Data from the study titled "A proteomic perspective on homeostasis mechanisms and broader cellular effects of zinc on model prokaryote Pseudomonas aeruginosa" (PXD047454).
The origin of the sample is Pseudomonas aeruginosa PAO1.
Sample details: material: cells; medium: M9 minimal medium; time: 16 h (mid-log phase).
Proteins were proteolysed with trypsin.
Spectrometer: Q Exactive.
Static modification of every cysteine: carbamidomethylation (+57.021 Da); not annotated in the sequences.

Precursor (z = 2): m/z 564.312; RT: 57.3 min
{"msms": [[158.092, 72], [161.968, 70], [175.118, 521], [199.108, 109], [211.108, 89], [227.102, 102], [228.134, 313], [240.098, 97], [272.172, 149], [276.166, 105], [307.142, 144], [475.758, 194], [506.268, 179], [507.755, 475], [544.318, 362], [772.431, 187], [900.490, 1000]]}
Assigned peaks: 175.118 y1, 544.318 y4, 772.431 y6, 900.490 y7, 228.134 b2, 158.092 y1-NH3, 506.268 y8-NH3++, 211.108 b2-NH3
Candidate sequences:
- VQQLDQQLR (confident)
Elemental formula: C47H82N16O16
Intensity explained: 65%
Cleavages seen: 4 of 8
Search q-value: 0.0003
From protein: Mucoidy inhibitor MuiA (PA1494, Q9I3L8)
Species: Pseudomonas aeruginosa
Neutral mass: 1126.609 Da
Residues the ladder does not order: V1-Q2, L4-D5, Q6-L8